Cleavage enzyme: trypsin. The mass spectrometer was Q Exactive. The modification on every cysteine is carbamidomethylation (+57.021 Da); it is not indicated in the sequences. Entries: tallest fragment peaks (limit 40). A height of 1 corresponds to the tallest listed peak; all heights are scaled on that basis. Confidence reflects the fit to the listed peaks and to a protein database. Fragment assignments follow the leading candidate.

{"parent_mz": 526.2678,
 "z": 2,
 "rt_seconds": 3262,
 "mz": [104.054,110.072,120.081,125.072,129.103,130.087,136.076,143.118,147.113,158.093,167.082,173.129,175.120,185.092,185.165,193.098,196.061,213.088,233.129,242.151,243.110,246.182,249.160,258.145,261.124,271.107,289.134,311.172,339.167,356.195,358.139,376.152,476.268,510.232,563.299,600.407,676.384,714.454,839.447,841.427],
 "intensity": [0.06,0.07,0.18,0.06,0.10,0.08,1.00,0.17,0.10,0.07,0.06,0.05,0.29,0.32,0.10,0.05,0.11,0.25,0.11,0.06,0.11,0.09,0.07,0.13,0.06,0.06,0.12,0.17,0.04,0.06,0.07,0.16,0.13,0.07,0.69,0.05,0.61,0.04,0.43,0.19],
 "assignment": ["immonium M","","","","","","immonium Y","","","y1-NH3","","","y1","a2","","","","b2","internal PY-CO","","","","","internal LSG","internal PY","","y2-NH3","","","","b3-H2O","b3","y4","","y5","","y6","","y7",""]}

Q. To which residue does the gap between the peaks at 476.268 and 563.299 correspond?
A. Delta = 87.031; match: serine (S) (residue mass 87.032).

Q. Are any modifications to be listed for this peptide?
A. No, none to report.

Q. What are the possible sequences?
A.
- DPYLSGLMR (firm, 99%)

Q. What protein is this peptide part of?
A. Tetratricopeptide repeat protein (FUT82_11680, A0AAE6IV90, Treponema phagedenis), residues 700 to 708; number of other genes with the same peptide: 1.

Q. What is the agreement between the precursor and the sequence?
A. Error +4.0 ppm vs. calculated m/z 526.2657.